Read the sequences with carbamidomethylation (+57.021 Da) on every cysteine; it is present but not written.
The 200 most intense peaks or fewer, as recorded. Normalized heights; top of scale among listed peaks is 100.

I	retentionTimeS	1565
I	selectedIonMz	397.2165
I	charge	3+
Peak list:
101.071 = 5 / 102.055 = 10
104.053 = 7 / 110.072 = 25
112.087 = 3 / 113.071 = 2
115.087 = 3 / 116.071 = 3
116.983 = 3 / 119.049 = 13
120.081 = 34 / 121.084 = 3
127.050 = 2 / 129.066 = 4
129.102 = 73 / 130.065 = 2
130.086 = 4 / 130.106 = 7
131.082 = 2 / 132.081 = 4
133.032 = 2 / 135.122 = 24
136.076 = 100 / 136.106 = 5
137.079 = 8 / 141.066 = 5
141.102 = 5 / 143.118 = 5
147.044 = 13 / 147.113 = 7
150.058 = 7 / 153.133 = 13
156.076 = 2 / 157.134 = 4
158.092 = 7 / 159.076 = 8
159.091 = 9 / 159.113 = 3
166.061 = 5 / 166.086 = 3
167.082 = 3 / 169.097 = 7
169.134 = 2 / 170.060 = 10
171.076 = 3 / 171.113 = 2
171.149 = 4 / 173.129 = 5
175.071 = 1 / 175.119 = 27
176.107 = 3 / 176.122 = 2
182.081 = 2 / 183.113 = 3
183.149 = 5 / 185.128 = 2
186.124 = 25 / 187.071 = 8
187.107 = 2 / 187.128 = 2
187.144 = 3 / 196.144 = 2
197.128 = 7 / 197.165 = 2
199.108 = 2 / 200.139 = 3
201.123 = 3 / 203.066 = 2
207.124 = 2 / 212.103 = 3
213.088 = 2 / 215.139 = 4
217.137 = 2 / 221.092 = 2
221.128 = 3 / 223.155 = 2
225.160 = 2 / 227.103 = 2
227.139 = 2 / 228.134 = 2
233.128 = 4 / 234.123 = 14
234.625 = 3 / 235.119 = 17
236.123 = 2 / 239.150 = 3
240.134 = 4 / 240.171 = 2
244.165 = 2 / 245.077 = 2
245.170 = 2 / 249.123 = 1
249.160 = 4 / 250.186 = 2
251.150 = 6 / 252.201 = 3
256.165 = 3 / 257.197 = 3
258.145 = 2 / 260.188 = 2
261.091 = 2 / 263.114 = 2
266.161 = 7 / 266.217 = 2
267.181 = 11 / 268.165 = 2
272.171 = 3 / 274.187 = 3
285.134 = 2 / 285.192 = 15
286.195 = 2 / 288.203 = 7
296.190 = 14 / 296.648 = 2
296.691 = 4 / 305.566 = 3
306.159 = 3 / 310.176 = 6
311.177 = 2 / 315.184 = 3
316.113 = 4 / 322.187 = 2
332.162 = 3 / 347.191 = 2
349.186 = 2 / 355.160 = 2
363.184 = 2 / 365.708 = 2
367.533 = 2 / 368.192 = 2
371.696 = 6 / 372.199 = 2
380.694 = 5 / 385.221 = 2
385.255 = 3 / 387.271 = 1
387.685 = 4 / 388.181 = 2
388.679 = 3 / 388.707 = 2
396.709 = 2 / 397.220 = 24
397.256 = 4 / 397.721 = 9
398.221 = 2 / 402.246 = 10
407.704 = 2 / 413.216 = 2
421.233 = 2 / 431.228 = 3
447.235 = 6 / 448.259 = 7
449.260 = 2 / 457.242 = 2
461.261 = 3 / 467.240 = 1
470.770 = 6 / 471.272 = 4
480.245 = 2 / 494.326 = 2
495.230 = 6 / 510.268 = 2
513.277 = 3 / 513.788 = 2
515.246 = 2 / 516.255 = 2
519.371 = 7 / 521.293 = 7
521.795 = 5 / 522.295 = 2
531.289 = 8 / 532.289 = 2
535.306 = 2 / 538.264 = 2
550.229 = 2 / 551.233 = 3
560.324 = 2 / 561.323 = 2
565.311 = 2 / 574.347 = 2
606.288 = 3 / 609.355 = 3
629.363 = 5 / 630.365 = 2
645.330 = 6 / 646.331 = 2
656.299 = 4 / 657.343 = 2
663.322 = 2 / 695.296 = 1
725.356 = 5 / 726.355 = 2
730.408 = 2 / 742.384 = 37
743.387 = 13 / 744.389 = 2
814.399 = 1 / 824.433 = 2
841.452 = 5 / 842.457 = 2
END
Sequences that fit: {"YGKVPNENIR": "99%"}
PTMs: none | Chemical formula: C52H84N16O16 | Precursor mass error: +2.1 ppm | Intensity explained: 29% | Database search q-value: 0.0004 | Protein's organism: Mus musculus | Residues the ladder does not order: none
Annotated peaks: 102.055 E immonium, 112.087 R-17 immonium, 136.076 Y immonium, 137.079 Y immonium iso1, 158.092 y1-17, 175.119 y1, 176.122 y1 iso1, 221.092 b2, 285.192 int(GKV), 286.195 int(GKV) iso1, 288.203 y2, 332.162 b3-17, 349.186 b3, 363.184 y6-17(2+), 371.696 y6(2+), 372.199 y6(2+) iso1, 385.221 y3-17, 402.246 y3, 421.233 y7(2+), 431.228 b4-17, 448.259 b4, 449.260 b4 iso1, 513.277 y4-18, 513.788 y9(2+), 531.289 y4, 532.289 y4 iso1, 645.330 y5, 646.331 y5 iso1, 725.356 y6-17, 726.355 y6-17 iso1, 742.384 y6, 743.387 y6 iso1, 744.389 y6 iso2, 824.433 y7-17, 841.452 y7, 842.457 y7 iso1

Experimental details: The sample is from Mus musculus. Recorded for this sample: treatment: pulsed SILAC heavy lysine diet. Protease used: trypsin. Which fragmentation method? HCD.